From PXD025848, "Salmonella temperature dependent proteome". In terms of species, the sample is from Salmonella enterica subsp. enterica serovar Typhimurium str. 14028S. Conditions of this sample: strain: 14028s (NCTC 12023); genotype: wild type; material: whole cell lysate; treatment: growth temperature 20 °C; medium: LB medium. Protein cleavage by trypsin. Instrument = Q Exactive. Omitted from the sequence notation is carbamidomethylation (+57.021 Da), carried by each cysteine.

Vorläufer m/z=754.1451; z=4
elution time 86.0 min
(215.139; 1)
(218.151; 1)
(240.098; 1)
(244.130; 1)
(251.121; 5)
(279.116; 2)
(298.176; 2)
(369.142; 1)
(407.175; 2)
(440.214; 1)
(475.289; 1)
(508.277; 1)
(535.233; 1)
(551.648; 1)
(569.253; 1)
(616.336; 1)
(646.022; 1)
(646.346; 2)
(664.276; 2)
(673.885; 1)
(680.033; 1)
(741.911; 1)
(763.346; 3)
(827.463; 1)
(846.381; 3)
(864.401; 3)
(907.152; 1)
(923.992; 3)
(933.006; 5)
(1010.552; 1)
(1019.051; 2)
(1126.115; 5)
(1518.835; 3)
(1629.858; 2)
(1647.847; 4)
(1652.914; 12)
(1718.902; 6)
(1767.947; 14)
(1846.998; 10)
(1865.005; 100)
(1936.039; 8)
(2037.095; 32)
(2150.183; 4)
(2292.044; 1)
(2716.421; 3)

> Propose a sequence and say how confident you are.
1. MFQQEVTITAPN[+0.9840]GLHTRPAAQFVKEAK	0.90

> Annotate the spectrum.
ion	m/z
y(2)	218.151
y(4)	475.289
y(13)^2+	741.911
y(15)	1652.914
y(15)^3+	551.648
y(16)	1767.947
y(17)	1865.005
y(17)^2+	933.006
y(18)	1936.039
y(18)^3+	646.022
y(19)	2037.095
y(19)^2+	1019.051
y(20)	2150.183
y(21)^2+	1126.115
b(2)	279.116
b(3)	407.175
b(4)	535.233
b(5)	664.276
b(6)	763.346
b(7)	864.401
y(17)-H2O	1846.998
y(17)-H2O^2+	923.992
b(7)-H2O	846.381
a(2)	251.121
internal TI	215.139